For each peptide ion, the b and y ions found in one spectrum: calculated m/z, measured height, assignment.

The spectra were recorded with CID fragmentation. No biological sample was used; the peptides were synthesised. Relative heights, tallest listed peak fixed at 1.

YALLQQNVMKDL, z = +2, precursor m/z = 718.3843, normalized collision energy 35
235.108 , 0.048 <b2>
247.129 , 0.027 <y2>
348.192 , 0.090 <b3>
360.191 , 0.002 <y6 2+>
375.224 , 0.166 <y3>
424.221 , 0.004 <y7 2+>
461.276 , 0.046 <b4>
488.250 , 0.025 <y8 2+>
506.264 , 0.140 <y4>
544.792 , 0.020 <y9 2+>
589.334 , 0.061 <b5>
595.324 , 0.057 <b10 2+>
601.334 , 0.139 <y10 2+>
605.333 , 0.101 <y5>
636.853 , 0.012 <y11 2+>
652.837 , 1.000 <b11 2+>
717.393 , 0.001 <b6>
831.436 , 0.037 <b7>
847.434 , 0.073 <y7>
930.504 , 0.133 <b8>
975.493 , 0.148 <y8>
1061.545 , 0.248 <b9>
1088.577 , 0.117 <y9>
1189.640 , 0.069 <b10>
1201.661 , 0.049 <y10>
1272.698 , 0.008 <y11>
1304.667 , 0.022 <b11>

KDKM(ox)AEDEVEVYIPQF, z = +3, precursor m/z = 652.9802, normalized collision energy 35
244.129 , 0.004 <b2>
260.133 , 0.002 <b4 2+>
294.145 , 0.014 <y2>
360.173 , 0.005 <b6 2+>
372.224 , 0.005 <b3>
391.198 , 0.208 <y3>
417.687 , 0.007 <b7 2+>
482.208 , 0.009 <b8 2+>
504.282 , 0.024 <y4>
519.260 , 0.020 <b4>
531.742 , 0.026 <b9 2+>
590.297 , 0.022 <b5>
596.264 , 0.050 <b10 2+>
645.798 , 0.008 <b11 2+>
667.345 , 0.011 <y5>
719.339 , 0.015 <b6>
727.329 , 0.076 <b12 2+>
766.413 , 0.008 <y6>
783.871 , 1.000 <b13 2+>
832.398 , 0.058 <b14 2+>
834.366 , 0.012 <b7>
857.406 , 0.008 <y14 2+>
895.456 , 0.046 <y7>
896.427 , 0.852 <b15 2+>
914.919 , 0.028 <y15 2+>
963.409 , 0.008 <b8>
994.524 , 0.004 <y8>
1062.477 , 0.009 <b9>
1123.567 , 0.003 <y9>
1191.520 , 0.001 <b10>
1290.588 , 0.001 <b11>
1438.674 , 0.001 <y12>
1566.736 , 0.001 <b13>

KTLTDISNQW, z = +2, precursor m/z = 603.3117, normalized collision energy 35
205.097 , 0.282 <y1>
230.150 , 0.023 <b2>
280.158 , 0.006 <b5 2+>
333.156 , 0.137 <y2>
343.234 , 0.068 <b3>
380.216 , 0.001 <b7 2+>
437.237 , 0.019 <b8 2+>
444.282 , 0.128 <b4>
447.199 , 0.112 <y3>
501.267 , 0.348 <b9 2+>
534.231 , 0.511 <y4>
559.309 , 0.154 <b5>
647.315 , 0.118 <y5>
672.393 , 1.000 <b6>
759.425 , 0.220 <b7>
762.342 , 0.094 <y6>
863.389 , 0.111 <y7>
873.468 , 0.179 <b8>
976.473 , 0.030 <y8>
1001.526 , 0.939 <b9>
1077.521 , 0.007 <y9>

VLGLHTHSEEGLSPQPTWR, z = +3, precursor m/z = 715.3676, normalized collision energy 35
213.160 , 0.003 <b2>
270.181 , 0.008 <b3>
280.153 , 0.002 <y4 2+>
344.182 , 0.005 <y5 2+>
361.198 , 0.015 <y2>
383.265 , 0.009 <b4>
392.709 , 0.201 <y6 2+>
423.235 , 0.006 <b8 2+>
436.225 , 0.067 <y7 2+>
462.246 , 0.006 <y3>
487.756 , 0.035 <b9 2+>
492.767 , 0.006 <y8 2+>
520.324 , 0.013 <b5>
521.277 , 0.008 <y9 2+>
552.278 , 0.114 <b10 2+>
559.299 , 0.303 <y4>
580.788 , 0.301 <b11 2+>
585.799 , 0.005 <y10 2+>
621.372 , 0.004 <b6>
637.330 , 0.524 <b12 2+>
650.320 , 0.006 <y11 2+>
680.846 , 1.000 <b13 2+>
687.357 , 0.064 <y5>
693.836 , 0.013 <y12 2+>
729.373 , 0.017 <b14 2+>
758.431 , 0.021 <b7>
762.365 , 0.008 <y13 2+>
784.410 , 0.812 <y6>
793.402 , 0.195 <b15 2+>
812.889 , 0.021 <y14 2+>
845.463 , 0.010 <b8>
871.442 , 0.360 <y7>
881.419 , 0.048 <y15 2+>
892.452 , 0.030 <b17 2+>
937.961 , 0.003 <y16 2+>
966.472 , 0.145 <y17 2+>
974.505 , 0.021 <b9>
984.526 , 0.032 <y8>
985.492 , 0.042 <b18 2+>
1041.548 , 0.048 <y9>
1103.548 , 0.021 <b10>
1160.569 , 0.022 <b11>
1170.590 , 0.013 <y10>
1273.654 , 0.065 <b12>
1299.633 , 0.001 <y11>
1360.686 , 0.084 <b13>
1585.797 , 0.001 <b15>

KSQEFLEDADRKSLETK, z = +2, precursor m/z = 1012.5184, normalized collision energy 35
344.193 , 0.006 <b3>
377.203 , 0.010 <y3>
473.235 , 0.025 <b4>
490.287 , 0.027 <y4>
524.293 , 0.005 <y9 2+>
524.751 , 0.002 <b9 2+>
577.319 , 0.063 <y5>
581.807 , 0.003 <y10 2+>
582.264 , 0.001 <b10 2+>
620.304 , 0.024 <b5>
646.328 , 0.002 <y11 2+>
660.315 , 0.005 <b11 2+>
705.414 , 0.049 <y6>
724.362 , 0.030 <b12 2+>
733.388 , 0.120 <b6>
767.878 , 0.018 <b13 2+>
776.404 , 0.021 <y13 2+>
824.420 , 0.098 <b14 2+>
840.926 , 0.029 <y14 2+>
861.515 , 0.462 <y7>
862.430 , 0.208 <b7>
888.942 , 0.655 <b15 2+>
904.955 , 0.056 <y15 2+>
939.466 , 0.658 <b16 2+>
948.471 , 1.000 <y16 2+>
976.542 , 0.064 <y8>
977.457 , 0.340 <b8>
1047.579 , 0.366 <y9>
1048.495 , 0.133 <b9>
1162.606 , 0.161 <y10>
1163.521 , 0.435 <b10>
1291.649 , 0.107 <y11>
1319.623 , 0.066 <b11>
1404.733 , 0.084 <y12>
1447.718 , 0.110 <b12>
1534.750 , 0.049 <b13>
1551.801 , 0.093 <y13>
1647.834 , 0.038 <b14>
1680.844 , 0.022 <y14>
1776.876 , 0.035 <b15>
1808.902 , 0.007 <y15>
1877.924 , 0.005 <b16>
1895.935 , 0.009 <y16>

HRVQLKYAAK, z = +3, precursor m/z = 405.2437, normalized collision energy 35
145.097 , 0.001 <y3 2+>
147.113 , 0.142 <y1>
197.121 , 0.010 <b3 2+>
218.150 , 0.030 <y2>
226.629 , 0.005 <y4 2+>
261.151 , 0.089 <b4 2+>
289.187 , 0.018 <y3>
290.676 , 0.017 <y5 2+>
294.167 , 0.072 <b2>
317.693 , 0.057 <b5 2+>
347.218 , 0.108 <y6 2+>
381.740 , 0.182 <b6 2+>
393.236 , 1.000 <b3>
411.248 , 0.006 <y7 2+>
452.250 , 0.183 <y4>
460.782 , 0.054 <y8 2+>
463.272 , 0.149 <b7 2+>
498.791 , 0.311 <b8 2+>
521.294 , 0.126 <b4>
534.309 , 0.828 <b9 2+>
538.832 , 0.079 <y9 2+>
580.345 , 0.047 <y5>
634.378 , 0.183 <b5>
693.429 , 0.025 <y6>
762.473 , 0.044 <b6>
821.488 , 0.004 <y7>
920.556 , 0.010 <y8>

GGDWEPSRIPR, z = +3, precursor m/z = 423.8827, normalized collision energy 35
175.119 , 0.020 <y1>
193.132 , 0.001 <y3 2+>
230.077 , 0.179 <b3>
271.182 , 0.011 <y4 2+>
272.172 , 0.055 <y2>
314.698 , 0.018 <y5 2+>
363.224 , 0.744 <y6 2+>
385.256 , 0.030 <y3>
416.156 , 0.086 <b4>
427.746 , 0.070 <y7 2+>
443.196 , 0.013 <b8 2+>
499.738 , 0.022 <b9 2+>
520.785 , 1.000 <y8 2+>
541.357 , 0.002 <y4>
545.199 , 0.104 <b5>
548.265 , 0.006 <b10 2+>
578.299 , 0.687 <y9 2+>
606.810 , 0.012 <y10 2+>
628.389 , 0.001 <y5>
642.252 , 0.003 <b6>
725.442 , 0.001 <y6>
854.484 , 0.001 <y7>
885.385 , 0.001 <b8>
998.469 , 0.001 <b9>

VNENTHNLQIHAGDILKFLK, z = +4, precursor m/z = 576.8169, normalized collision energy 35
204.136 , 0.002 <y3 2+>
214.119 , 0.048 <b2>
260.197 , 0.008 <y2>
268.184 , 0.003 <y4 2+>
311.864 , 0.041 <y8 3+>
343.161 , 0.020 <b3>
348.159 , 0.011 <b6 2+>
381.229 , 0.117 <y10 3+>
381.268 , 0.117 <y6 2+>
405.180 , 0.019 <b7 2+>
407.265 , 0.032 <y3>
418.924 , 0.027 <y11 3+>
434.218 , 0.012 <b11 3+>
457.204 , 0.012 <b4>
457.897 , 0.013 <b12 3+>
461.610 , 0.019 <y12 3+>
461.723 , 0.019 <b8 2+>
467.292 , 0.010 <y8 2+>
499.305 , 0.019 <y13 3+>
502.811 , 0.065 <y9 2+>
515.246 , 0.024 <b14 3+>
525.752 , 0.035 <b9 2+>
535.360 , 0.057 <y4>
537.319 , 0.032 <y14 3+>
552.941 , 0.038 <b15 3+>
558.252 , 0.022 <b5>
571.340 , 0.028 <y10 2+>
582.294 , 0.002 <b10 2+>
583.005 , 0.001 <y15 3+>
590.636 , 0.030 <b16 3+>
627.882 , 0.046 <y11 2+>
633.334 , 0.018 <b17 3+>
648.444 , 0.017 <y5>
650.823 , 0.032 <b11 2+>
682.357 , 0.006 <b18 3+>
686.342 , 0.085 <b12 2+>
691.911 , 0.562 <y12 2+>
695.311 , 0.028 <b6>
697.716 , 0.725 <y18 3+>
714.853 , 0.028 <b13 2+>
735.731 , 1.000 <y19 3+>
748.453 , 0.035 <y13 2+>
761.528 , 0.014 <y6>
772.366 , 0.148 <b14 2+>
805.475 , 0.056 <y14 2+>
809.354 , 0.012 <b7>
828.908 , 0.022 <b15 2+>
874.004 , 0.013 <y15 2+>
876.555 , 0.016 <y7>
885.450 , 0.025 <b16 2+>
922.438 , 0.005 <b8>
924.528 , 0.018 <y16 2+>
933.577 , 0.036 <y8>
949.498 , 0.015 <b17 2+>
1004.614 , 0.023 <y9>
1023.032 , 0.004 <b18 2+>
1046.071 , 0.003 <y18 2+>
1050.496 , 0.007 <b9>
1079.574 , 0.001 <b19 2+>
1141.673 , 0.004 <y10>
1163.580 , 0.006 <b10>
1428.698 , 0.001 <b13>

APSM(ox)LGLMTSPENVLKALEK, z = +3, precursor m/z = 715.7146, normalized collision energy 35
256.129 , 0.016 <b3>
276.155 , 0.033 <y2>
294.689 , 0.010 <y5 2+>
351.231 , 0.017 <y6 2+>
389.239 , 0.050 <y3>
400.766 , 0.013 <y7 2+>
403.165 , 0.063 <b4>
457.787 , 0.112 <y8 2+>
460.277 , 0.141 <y4>
516.249 , 0.123 <b5>
522.308 , 0.052 <y9 2+>
570.835 , 0.388 <y10 2+>
573.270 , 0.082 <b6>
588.372 , 0.150 <y5>
614.351 , 0.299 <y11 2+>
664.875 , 0.353 <y12 2+>
686.354 , 0.308 <b7>
701.456 , 0.338 <y6>
730.395 , 0.286 <y13 2+>
786.937 , 0.121 <y14 2+>
800.524 , 0.112 <y7>
815.448 , 1.000 <y15 2+>
817.395 , 0.129 <b8>
843.434 , 0.063 <b16 2+>
871.990 , 0.321 <y16 2+>
878.952 , 0.081 <b17 2+>
914.567 , 0.165 <y8>
918.442 , 0.079 <b9>
935.494 , 0.091 <b18 2+>
945.507 , 0.230 <y17 2+>
989.023 , 0.808 <y18 2+>
1000.016 , 0.094 <b19 2+>
1005.474 , 0.100 <b10>
1043.609 , 0.055 <y9>
1102.527 , 0.007 <b11>
1140.662 , 0.239 <y10>
1227.694 , 0.069 <y11>
1231.570 , 0.056 <b12>
1328.742 , 0.040 <y12>
1345.613 , 0.017 <b13>
1444.681 , 0.014 <b14>
1459.782 , 0.010 <y13>
1557.765 , 0.009 <b15>
1572.867 , 0.003 <y14>
1629.888 , 0.004 <y15>
1685.860 , 0.001 <b16>

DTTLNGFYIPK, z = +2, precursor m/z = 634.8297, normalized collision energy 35
217.082 , 0.028 <b2>
244.166 , 0.773 <y2>
318.130 , 0.062 <b3>
334.194 , 0.001 <y5 2+>
357.250 , 0.235 <y3>
419.727 , 0.005 <y7 2+>
431.214 , 0.121 <b4>
476.269 , 0.008 <y8 2+>
520.313 , 0.141 <y4>
526.792 , 0.342 <y9 2+>
545.257 , 0.135 <b5>
577.316 , 0.020 <y10 2+>
602.278 , 0.039 <b6>
667.381 , 0.081 <y5>
724.403 , 0.405 <y6>
749.346 , 0.062 <b7>
838.446 , 1.000 <y7>
912.410 , 0.177 <b8>
951.530 , 0.197 <y8>
1025.494 , 0.929 <b9>
1052.578 , 0.174 <y9>
1122.547 , 0.027 <b10>
1153.625 , 0.001 <y10>